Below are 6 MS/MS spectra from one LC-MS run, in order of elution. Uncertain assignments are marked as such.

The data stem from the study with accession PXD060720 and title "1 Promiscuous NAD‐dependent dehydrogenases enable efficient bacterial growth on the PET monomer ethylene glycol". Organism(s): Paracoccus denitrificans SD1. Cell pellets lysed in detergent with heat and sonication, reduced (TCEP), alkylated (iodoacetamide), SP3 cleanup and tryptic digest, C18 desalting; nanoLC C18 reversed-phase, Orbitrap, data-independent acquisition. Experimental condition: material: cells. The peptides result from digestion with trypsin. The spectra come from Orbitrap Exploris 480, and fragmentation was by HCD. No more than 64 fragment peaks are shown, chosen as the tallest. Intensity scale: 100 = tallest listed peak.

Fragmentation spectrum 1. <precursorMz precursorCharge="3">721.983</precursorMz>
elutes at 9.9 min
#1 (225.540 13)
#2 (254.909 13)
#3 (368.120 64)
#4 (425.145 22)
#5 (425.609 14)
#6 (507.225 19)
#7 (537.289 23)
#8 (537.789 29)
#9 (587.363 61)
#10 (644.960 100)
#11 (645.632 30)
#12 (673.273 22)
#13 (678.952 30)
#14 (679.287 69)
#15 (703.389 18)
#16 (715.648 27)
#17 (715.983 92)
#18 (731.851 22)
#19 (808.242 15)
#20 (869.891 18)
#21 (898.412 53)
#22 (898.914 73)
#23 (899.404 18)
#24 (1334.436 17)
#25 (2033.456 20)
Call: unassigned

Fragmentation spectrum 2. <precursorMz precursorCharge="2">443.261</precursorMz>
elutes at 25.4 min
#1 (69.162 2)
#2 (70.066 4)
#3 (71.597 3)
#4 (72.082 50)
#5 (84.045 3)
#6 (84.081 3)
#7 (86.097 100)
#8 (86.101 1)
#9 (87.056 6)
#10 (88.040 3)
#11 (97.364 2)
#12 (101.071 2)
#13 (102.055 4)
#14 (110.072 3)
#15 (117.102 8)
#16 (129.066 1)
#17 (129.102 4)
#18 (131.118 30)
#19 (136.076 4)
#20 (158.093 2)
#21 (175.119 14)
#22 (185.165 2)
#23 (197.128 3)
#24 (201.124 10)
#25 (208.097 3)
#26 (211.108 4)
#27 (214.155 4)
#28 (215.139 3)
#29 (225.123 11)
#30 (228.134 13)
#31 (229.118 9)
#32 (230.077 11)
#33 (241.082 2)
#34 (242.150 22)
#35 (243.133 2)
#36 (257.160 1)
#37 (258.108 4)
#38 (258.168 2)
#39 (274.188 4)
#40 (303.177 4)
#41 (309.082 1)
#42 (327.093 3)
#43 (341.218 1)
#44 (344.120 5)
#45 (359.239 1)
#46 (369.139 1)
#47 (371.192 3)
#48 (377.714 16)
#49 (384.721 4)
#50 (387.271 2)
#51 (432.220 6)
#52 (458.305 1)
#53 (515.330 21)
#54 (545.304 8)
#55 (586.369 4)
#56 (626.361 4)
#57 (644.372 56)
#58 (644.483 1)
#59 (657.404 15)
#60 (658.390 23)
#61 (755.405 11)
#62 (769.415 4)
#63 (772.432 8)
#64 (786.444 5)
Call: VEAGAVLAR, probability 0.70 or VEAAGVLAR, probability 0.15
These differ by one swap of neighbours.
Peak identities, assuming the first: 175.119 (y1), 359.239 (y3), 458.305 (y4), 586.369 (y6), 657.404 (y7), 786.444 (y8), 229.118 (b2), 158.093 (y1-NH3), 769.415 (y8-NH3), 384.721 (y8-H2O(2+)), 211.108 (b2-H2O), 201.124 (a2), 228.134 (internal-GAV), 258.108 (internal-EAG), 341.218 (internal-GAVL), 72.082 (immonium V), 84.045 (immonium E-H2O), 86.097 (immonium L/I), 102.055 (immonium E)
Probable second peptide in the scan: LQEAGLVR [z=2] - 242.150 (b2), 274.188 (y2), 371.192 (b3), 387.271 (y3), 515.330 (y5), 644.372 (y6), 772.432 (y7)

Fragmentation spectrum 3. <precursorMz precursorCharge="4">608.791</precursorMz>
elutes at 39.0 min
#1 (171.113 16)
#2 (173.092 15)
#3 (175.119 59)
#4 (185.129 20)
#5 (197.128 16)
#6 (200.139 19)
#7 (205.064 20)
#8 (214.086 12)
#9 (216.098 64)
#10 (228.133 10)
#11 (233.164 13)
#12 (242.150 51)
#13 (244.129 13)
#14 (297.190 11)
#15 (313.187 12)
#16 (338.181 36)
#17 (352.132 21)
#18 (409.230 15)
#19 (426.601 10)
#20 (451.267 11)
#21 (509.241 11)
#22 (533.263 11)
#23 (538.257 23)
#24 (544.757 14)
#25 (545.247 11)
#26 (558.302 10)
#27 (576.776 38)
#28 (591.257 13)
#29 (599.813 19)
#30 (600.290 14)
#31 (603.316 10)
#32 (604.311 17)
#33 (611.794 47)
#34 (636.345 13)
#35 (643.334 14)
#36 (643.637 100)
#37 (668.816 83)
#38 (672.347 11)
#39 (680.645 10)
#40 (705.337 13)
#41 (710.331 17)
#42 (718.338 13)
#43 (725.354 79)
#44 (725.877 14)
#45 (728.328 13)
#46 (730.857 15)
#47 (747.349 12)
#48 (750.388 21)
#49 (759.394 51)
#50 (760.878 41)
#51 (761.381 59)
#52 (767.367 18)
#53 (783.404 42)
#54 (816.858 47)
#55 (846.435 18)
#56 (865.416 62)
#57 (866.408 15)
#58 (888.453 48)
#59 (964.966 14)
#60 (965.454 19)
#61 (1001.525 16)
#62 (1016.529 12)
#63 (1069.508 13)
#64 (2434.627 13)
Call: none found

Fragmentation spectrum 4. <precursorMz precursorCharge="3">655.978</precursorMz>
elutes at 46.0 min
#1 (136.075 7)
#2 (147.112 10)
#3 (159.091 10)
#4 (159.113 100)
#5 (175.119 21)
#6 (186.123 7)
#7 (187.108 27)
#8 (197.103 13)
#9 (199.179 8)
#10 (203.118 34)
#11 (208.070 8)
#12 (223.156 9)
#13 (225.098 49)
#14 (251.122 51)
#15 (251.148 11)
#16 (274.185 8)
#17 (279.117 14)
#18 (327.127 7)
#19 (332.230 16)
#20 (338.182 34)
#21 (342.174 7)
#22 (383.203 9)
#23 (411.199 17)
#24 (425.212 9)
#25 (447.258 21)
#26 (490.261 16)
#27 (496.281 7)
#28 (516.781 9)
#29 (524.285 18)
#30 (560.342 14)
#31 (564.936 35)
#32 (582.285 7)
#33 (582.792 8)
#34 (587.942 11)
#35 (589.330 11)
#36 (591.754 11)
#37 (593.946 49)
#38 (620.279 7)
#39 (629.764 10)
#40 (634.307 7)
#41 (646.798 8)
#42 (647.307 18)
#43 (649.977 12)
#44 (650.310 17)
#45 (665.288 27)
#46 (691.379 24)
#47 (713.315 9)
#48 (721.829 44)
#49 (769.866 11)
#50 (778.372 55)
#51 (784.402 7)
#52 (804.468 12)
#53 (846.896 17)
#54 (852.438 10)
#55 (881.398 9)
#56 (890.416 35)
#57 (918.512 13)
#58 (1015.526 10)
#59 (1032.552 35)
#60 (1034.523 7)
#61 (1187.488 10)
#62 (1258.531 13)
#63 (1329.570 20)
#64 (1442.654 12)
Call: unknown
Part of the spectrum fits: FMNNLMIDGKK [z=2] - 147.112 (y1), 279.117 (b2), 332.230 (y3), 447.258 (y4), 560.342 (y5), 691.379 (y6), 804.468 (y7), 918.512 (y8), 1032.552 (y9)

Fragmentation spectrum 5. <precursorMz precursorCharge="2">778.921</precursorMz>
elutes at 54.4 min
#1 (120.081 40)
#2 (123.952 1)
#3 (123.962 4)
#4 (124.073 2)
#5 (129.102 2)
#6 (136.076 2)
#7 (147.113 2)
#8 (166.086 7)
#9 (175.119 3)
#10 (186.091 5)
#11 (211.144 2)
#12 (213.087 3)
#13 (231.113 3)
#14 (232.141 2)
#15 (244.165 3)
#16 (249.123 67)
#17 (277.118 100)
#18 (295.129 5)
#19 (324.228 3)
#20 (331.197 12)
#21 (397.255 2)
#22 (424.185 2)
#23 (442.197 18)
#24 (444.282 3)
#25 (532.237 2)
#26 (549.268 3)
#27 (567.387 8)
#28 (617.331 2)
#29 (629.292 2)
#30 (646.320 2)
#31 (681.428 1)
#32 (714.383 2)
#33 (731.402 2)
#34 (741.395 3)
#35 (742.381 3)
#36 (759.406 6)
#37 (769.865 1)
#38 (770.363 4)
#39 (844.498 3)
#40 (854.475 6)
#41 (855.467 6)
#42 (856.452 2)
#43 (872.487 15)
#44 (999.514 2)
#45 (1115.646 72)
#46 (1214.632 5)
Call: no reliable match

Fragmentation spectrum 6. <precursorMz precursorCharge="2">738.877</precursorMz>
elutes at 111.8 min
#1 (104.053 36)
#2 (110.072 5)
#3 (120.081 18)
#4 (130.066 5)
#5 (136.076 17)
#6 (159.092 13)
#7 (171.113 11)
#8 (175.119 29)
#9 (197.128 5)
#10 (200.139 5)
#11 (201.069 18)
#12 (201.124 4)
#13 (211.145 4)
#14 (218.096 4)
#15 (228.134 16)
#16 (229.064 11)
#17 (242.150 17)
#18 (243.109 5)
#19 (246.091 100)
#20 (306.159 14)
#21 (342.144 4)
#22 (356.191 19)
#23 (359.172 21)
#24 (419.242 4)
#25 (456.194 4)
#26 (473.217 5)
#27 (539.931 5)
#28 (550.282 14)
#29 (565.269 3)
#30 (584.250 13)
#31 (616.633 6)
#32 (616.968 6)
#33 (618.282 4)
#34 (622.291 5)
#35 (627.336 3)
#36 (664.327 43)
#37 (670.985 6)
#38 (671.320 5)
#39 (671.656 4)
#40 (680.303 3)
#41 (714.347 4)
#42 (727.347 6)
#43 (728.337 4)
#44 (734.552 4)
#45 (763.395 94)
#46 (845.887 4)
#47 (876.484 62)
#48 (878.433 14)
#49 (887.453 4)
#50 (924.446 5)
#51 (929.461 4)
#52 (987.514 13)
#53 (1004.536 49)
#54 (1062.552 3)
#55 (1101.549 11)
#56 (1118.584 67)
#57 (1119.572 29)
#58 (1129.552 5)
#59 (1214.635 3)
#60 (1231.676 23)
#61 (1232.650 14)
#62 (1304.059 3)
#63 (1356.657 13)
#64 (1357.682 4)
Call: none found